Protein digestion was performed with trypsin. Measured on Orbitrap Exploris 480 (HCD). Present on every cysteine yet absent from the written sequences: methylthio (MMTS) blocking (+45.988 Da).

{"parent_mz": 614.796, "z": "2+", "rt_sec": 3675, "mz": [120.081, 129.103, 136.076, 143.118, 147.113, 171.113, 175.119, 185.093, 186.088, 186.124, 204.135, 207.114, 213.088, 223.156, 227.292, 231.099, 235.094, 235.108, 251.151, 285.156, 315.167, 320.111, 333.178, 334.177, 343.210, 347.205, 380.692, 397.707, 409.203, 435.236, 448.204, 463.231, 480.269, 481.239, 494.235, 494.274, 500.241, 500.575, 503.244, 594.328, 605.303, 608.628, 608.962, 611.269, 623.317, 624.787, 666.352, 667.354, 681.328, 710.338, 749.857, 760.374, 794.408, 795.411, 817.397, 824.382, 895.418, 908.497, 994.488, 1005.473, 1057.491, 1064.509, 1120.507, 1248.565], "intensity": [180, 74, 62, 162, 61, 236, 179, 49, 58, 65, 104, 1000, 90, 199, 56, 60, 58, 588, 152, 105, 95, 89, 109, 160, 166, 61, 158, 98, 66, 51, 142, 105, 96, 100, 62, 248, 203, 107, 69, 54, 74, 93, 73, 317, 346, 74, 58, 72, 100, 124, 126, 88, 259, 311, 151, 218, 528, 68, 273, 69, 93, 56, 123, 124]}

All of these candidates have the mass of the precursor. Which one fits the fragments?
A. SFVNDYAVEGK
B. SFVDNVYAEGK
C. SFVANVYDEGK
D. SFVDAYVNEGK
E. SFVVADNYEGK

Answer: C
A count of matched b and y ions gives 9 for A, 9 for B, 11 for C, 8 for D and 8 for E.

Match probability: 0.99
Ions assigned: 147.11 (y1); 204.14 (y2); 333.18 (y3); 448.20 (y4); 611.27 (y5); 710.34 (y6); 824.38 (y7); 895.42 (y8); 994.49 (y9); 235.11 (b2); 334.18 (b3); 129.10 (y1-18); 186.12 (y2-18); 315.17 (y3-18); 207.11 (a2); 143.12 (int VA-28); 171.11 (int VA); 186.09 (int AN); 285.16 (int VAN); 120.08 (imm. F); 136.08 (imm. Y)